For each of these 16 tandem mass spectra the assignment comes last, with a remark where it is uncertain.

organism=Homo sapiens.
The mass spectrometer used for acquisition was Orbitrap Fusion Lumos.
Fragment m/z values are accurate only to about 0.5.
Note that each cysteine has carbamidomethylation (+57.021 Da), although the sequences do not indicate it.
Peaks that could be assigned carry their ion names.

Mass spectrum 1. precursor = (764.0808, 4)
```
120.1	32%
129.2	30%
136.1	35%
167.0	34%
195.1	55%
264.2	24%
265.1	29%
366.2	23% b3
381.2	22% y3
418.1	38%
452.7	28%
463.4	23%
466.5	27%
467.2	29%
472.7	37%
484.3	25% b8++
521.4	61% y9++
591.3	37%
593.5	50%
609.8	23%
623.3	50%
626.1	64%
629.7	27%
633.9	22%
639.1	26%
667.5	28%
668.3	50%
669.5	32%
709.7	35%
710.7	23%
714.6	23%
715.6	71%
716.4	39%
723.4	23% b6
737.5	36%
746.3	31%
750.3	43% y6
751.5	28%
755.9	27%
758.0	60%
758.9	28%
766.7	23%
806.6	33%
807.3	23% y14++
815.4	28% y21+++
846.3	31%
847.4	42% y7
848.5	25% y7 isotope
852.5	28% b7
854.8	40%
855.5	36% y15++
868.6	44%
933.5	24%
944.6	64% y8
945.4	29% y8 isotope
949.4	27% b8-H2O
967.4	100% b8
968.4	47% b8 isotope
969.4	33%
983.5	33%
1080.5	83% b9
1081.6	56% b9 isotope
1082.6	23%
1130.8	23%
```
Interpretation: EVHDELEDLPS(+79.97)PPPPLS(+79.97)PPPTTS(+79.97)PHK - more likely than not, 75% or EVHDELEDLPS(+79.97)PPPPLS(+79.97)PPPTT(+79.97)SPHK - less likely, 15% or EVHDELEDLPS(+79.97)PPPPLS(+79.97)PPPT(+79.97)TSPHK - less likely, 10%
Precursor neutral mass: 3052.294 Da

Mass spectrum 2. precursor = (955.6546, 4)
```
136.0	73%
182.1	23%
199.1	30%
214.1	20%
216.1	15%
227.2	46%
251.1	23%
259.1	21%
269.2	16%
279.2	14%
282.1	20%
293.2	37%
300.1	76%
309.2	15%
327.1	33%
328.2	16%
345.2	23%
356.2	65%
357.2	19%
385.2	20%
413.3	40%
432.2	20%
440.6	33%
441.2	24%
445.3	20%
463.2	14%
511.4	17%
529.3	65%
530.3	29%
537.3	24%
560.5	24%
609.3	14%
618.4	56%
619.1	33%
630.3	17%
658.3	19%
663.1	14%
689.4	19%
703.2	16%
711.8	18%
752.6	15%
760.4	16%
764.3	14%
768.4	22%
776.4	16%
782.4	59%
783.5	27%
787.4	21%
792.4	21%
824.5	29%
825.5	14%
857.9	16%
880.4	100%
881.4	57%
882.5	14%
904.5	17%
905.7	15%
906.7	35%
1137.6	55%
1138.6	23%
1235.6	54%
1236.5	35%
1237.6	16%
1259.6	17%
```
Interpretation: unknown
Precursor neutral mass: 3818.589 Da

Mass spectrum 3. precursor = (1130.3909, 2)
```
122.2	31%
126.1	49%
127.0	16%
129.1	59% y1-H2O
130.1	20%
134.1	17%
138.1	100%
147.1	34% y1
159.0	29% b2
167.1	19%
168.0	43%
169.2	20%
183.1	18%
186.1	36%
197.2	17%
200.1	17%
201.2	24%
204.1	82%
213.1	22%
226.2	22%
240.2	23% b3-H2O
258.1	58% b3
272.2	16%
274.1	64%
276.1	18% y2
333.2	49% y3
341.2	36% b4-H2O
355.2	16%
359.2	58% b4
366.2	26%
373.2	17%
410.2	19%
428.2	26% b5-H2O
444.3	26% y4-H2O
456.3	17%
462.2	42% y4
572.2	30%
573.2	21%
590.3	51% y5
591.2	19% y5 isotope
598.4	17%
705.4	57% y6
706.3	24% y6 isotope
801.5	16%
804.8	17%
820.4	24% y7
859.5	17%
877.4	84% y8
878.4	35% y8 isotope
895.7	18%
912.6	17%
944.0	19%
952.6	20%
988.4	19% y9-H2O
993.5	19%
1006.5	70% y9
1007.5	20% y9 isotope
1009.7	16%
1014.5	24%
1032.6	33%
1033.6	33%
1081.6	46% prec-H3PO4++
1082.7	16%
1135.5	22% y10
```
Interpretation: TGVTSTS(+79.97)DS(+79.97)EEEGDDQEGEK - less likely, 20% or TGVTS(+79.97)TSDS(+79.97)EEEGDDQEGEK - less likely, 15% or TGVTST(+79.97)SDS(+79.97)EEEGDDQEGEK - less likely, 15% or TGVTS(+79.97)TS(+79.97)DSEEEGDDQEGEK - less likely, 15%
Precursor neutral mass: 2258.767 Da

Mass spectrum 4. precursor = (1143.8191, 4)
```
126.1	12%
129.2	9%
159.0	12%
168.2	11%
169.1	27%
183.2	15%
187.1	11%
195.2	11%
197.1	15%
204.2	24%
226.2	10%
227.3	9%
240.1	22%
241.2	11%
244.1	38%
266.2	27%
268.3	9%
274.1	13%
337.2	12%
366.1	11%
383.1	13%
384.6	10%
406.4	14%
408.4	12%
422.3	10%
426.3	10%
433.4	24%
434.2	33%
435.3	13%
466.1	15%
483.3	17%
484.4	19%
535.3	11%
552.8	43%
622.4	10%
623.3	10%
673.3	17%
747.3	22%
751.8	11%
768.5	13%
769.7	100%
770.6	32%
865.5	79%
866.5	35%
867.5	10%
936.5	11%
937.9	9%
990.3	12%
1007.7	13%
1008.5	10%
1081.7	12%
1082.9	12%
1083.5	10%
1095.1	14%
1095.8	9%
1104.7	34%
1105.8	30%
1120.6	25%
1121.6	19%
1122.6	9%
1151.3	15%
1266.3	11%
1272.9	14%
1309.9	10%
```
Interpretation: unidentified
Precursor neutral mass: 4571.247 Da

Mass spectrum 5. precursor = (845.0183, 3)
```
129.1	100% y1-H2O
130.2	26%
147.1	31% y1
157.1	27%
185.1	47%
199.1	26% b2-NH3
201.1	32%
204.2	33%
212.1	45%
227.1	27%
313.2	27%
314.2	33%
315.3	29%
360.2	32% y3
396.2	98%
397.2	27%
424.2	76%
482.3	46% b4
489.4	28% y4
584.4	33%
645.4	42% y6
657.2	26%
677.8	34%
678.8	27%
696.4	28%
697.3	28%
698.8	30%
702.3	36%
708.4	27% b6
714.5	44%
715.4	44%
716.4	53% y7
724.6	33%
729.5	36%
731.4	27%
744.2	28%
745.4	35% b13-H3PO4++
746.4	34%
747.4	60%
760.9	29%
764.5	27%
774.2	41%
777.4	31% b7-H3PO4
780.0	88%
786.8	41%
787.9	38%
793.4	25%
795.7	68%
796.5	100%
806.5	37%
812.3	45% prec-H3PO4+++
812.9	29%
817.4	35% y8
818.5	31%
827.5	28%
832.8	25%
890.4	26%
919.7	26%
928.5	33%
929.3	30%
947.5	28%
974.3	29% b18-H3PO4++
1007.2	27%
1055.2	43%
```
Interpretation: KSEHPES(+79.97)S(+79.97)LSSEEETAGVENVK - less likely, 20% or KSEHPESS(+79.97)LS(+79.97)SEEETAGVENVK - less likely, 15% or KSEHPESSLS(+79.97)S(+79.97)EEETAGVENVK - less likely, 15% or KSEHPESS(+79.97)LSS(+79.97)EEETAGVENVK - less likely, 15%
Precursor neutral mass: 2532.033 Da

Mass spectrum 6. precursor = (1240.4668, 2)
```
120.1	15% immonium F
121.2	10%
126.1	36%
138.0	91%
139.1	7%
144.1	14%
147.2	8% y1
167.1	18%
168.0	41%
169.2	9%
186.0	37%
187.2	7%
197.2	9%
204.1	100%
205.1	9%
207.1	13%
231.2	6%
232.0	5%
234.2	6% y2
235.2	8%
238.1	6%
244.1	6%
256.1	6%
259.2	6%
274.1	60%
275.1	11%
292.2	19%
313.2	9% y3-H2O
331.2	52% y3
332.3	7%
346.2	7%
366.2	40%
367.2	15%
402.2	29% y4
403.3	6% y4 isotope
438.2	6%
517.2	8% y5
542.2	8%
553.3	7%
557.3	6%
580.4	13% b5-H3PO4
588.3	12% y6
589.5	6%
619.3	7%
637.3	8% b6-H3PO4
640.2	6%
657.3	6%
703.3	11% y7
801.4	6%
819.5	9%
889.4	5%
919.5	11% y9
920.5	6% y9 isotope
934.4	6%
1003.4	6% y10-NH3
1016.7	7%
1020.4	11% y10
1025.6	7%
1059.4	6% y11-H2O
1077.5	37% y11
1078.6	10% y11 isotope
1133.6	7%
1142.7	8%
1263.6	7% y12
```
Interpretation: S(+79.97)FFTDGS(+79.97)LDSWGTSEDADAPSK - less likely, 25% or SFFT(+79.97)DGS(+79.97)LDSWGTSEDADAPSK - less likely, 25% or SFFT(+79.97)DGSLDS(+79.97)WGTSEDADAPSK - less likely, 20% or S(+79.97)FFTDGSLDS(+79.97)WGTSEDADAPSK - less likely, 15%
Precursor neutral mass: 2478.919 Da

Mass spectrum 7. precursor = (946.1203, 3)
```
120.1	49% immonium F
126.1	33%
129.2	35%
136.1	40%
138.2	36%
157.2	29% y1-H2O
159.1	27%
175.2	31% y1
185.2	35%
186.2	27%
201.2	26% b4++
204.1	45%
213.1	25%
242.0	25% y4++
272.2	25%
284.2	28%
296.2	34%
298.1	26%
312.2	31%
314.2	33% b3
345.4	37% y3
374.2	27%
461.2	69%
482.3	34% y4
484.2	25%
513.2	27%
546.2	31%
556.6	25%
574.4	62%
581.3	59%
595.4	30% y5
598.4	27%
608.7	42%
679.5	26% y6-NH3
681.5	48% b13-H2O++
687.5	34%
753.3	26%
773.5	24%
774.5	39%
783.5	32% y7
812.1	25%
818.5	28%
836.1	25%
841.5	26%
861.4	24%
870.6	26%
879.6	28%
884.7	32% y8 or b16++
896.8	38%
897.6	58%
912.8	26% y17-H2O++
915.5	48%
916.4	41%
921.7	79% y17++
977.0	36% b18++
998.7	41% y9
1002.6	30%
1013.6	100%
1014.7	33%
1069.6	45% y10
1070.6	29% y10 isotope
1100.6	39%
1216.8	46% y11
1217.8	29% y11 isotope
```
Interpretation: ESPSEGS(+79.97)LQPSSIQIFANTSTLHGIR - less likely, 35% or ES(+79.97)PSEGSLQPSSIQIFANTSTLHGIR - less likely, 20% or ESPSEGSLQPS(+79.97)SIQIFANTSTLHGIR - less likely, 10% or ESPSEGSLQPSS(+79.97)IQIFANTSTLHGIR - less likely, 10%
Precursor neutral mass: 2835.339 Da

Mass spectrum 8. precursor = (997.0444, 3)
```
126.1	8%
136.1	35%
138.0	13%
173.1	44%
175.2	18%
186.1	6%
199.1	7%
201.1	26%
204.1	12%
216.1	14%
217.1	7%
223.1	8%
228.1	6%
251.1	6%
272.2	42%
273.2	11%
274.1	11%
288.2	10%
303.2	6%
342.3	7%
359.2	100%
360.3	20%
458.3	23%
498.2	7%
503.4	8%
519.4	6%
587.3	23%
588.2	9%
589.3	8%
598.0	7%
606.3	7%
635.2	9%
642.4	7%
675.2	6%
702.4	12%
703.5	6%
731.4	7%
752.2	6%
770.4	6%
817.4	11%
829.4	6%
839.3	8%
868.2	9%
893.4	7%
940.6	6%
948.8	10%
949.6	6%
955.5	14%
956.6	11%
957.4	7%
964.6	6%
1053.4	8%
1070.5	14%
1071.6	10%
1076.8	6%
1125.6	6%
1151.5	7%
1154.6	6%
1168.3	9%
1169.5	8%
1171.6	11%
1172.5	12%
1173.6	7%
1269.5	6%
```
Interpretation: unidentified
Precursor neutral mass: 2988.111 Da

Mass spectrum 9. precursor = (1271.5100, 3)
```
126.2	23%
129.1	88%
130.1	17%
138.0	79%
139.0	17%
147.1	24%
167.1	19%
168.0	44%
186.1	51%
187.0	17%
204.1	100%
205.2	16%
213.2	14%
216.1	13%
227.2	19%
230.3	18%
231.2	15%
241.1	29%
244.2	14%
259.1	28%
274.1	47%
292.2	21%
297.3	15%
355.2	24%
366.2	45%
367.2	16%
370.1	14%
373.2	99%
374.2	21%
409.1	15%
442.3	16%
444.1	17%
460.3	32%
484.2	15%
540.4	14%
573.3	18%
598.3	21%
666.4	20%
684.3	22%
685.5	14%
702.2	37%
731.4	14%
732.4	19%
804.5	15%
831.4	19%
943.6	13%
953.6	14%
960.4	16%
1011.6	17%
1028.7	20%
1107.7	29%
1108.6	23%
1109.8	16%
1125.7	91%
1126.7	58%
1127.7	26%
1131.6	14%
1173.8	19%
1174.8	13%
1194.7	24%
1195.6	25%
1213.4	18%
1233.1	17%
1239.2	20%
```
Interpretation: unidentified
Precursor neutral mass: 3811.508 Da

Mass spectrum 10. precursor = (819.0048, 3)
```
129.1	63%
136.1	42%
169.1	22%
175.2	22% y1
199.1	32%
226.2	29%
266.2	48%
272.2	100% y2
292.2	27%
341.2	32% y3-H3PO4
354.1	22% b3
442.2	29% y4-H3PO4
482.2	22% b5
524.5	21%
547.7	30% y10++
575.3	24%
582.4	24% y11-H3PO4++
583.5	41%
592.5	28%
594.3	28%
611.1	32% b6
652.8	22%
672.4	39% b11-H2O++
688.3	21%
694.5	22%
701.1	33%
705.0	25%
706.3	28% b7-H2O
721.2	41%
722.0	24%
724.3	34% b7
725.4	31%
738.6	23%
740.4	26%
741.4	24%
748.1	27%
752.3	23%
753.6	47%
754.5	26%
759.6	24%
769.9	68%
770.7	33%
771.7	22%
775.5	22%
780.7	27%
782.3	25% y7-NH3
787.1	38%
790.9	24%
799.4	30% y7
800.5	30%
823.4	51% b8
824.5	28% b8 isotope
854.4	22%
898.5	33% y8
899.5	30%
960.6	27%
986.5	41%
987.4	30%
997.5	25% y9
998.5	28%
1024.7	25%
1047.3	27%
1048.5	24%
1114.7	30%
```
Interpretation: TDHGAEIVY(+79.97)KS(+79.97)PVVSGDTS(+79.97)PR - highly likely, 90%
PTMs: phosphorylation on Y9, phosphorylation on S11 and phosphorylation on S19 | Theoretical neutral mass: 2453.9907 Da | Precursor neutral mass: 2453.993 Da

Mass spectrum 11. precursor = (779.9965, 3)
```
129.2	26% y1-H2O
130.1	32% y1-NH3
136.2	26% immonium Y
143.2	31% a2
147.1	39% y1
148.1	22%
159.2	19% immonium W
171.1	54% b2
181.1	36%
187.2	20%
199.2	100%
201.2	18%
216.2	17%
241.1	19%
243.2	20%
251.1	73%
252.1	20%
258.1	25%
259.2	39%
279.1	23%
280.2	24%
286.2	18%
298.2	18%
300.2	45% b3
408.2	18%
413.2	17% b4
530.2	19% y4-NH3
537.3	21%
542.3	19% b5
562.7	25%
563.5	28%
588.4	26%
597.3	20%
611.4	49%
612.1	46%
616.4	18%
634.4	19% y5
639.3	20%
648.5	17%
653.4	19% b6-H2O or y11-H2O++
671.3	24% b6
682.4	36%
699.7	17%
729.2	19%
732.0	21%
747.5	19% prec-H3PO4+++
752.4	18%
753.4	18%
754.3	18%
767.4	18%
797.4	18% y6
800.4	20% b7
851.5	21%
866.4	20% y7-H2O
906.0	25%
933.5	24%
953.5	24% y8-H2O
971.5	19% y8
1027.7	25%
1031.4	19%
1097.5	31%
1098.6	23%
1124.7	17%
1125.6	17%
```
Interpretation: VAELEEEQSQGS(+79.97)SSYSDWVK - about even, 55% or VAELEEEQSQGSSS(+79.97)YSDWVK - less likely, 20% or VAELEEEQS(+79.97)QGSSSYSDWVK - less likely, 15% or VAELEEEQSQGSS(+79.97)SYSDWVK - less likely, 5%
Precursor neutral mass: 2336.968 Da

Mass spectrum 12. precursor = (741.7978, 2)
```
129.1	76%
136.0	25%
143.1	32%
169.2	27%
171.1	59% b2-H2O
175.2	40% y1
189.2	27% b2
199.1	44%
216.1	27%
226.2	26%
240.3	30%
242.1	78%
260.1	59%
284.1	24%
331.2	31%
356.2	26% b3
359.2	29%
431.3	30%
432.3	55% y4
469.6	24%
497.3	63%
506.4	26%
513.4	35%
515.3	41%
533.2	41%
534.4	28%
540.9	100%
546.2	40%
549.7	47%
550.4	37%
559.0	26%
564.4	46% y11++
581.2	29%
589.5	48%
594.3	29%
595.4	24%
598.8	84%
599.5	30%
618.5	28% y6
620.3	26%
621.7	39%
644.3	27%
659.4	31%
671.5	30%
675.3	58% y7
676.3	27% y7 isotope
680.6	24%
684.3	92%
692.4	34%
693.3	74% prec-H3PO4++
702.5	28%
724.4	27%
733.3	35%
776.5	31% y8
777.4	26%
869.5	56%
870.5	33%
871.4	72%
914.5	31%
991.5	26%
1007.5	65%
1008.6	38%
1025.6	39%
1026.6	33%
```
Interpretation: TSS(+79.97)PSS(+79.97)TGSVSLGR - about even, 40% or TSS(+79.97)PS(+79.97)STGSVSLGR - less likely, 35% or TSSPS(+79.97)S(+79.97)TGSVSLGR - less likely, 5%
Precursor neutral mass: 1481.581 Da

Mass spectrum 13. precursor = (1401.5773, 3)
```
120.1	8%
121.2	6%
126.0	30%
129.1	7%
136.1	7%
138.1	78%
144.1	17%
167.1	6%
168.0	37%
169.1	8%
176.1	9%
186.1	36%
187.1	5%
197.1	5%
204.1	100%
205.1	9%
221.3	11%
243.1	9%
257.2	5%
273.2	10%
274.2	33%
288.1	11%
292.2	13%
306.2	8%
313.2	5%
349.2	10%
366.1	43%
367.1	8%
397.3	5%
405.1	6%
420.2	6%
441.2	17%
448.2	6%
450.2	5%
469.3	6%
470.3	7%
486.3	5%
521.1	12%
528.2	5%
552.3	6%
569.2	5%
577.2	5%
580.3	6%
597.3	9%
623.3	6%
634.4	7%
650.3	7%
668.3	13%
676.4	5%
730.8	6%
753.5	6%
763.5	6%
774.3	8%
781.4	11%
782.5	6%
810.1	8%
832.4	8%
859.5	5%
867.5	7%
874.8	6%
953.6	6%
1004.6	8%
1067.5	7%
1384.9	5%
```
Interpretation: unidentified
Precursor neutral mass: 4201.710 Da

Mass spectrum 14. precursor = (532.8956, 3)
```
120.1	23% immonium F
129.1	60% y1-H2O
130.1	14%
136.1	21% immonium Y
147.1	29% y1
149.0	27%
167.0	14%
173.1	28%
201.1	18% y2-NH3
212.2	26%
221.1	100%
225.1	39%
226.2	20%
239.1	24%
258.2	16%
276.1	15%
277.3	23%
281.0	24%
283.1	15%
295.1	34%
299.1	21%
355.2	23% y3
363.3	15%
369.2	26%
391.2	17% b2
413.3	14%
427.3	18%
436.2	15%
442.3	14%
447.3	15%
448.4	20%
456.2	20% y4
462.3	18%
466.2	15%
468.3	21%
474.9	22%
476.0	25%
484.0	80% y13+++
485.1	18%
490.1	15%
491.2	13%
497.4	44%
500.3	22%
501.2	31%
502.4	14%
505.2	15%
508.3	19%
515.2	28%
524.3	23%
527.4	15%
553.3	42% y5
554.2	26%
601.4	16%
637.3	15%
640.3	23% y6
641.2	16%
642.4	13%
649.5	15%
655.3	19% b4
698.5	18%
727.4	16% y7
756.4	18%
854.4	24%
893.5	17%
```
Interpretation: FY(+79.97)YTAGSSSPTHAK - about even, 60% or FYYTAGS(+79.97)SSPTHAK - less likely, 15% or FYY(+79.97)TAGSSSPTHAK - less likely, 15%
Precursor neutral mass: 1595.665 Da

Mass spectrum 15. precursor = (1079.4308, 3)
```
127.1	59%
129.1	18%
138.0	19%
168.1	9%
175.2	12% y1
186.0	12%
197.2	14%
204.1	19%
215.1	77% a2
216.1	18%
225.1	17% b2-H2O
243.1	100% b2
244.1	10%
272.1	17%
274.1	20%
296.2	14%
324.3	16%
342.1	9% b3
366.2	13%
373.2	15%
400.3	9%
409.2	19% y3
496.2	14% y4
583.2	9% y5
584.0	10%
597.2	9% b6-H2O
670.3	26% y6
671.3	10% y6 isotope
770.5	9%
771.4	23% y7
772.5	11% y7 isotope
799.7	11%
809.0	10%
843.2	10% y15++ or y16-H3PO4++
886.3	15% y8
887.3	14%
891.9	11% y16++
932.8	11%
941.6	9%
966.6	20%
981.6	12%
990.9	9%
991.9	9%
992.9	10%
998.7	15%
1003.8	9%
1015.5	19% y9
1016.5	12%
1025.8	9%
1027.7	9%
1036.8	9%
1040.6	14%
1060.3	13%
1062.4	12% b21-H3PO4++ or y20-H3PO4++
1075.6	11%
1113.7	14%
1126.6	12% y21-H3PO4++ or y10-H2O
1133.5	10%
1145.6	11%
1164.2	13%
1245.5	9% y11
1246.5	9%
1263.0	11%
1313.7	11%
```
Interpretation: ELVGDTGSQEGDHEPSGS(+79.97)ETEEDTSSSPHR - more likely than not, 65% or ELVGDTGSQEGDHEPS(+79.97)GSETEEDTSSSPHR - less likely, 25% or ELVGDTGSQEGDHEPSGSET(+79.97)EEDTSSSPHR - less likely, 10%
Precursor neutral mass: 3235.271 Da

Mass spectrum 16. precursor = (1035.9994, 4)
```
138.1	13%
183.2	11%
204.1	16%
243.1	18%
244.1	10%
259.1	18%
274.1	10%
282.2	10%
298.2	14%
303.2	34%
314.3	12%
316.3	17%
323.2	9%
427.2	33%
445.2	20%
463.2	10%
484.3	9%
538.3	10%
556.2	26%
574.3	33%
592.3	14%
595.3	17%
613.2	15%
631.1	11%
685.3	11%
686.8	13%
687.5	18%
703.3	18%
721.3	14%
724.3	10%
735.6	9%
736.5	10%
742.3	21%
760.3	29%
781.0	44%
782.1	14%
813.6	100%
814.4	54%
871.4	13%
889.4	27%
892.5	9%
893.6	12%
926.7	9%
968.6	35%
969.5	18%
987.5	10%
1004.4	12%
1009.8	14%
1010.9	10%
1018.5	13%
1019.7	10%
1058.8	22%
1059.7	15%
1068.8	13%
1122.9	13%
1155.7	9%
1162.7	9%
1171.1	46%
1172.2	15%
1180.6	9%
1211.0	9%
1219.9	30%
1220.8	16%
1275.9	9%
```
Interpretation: no reliable match
Precursor neutral mass: 4139.968 Da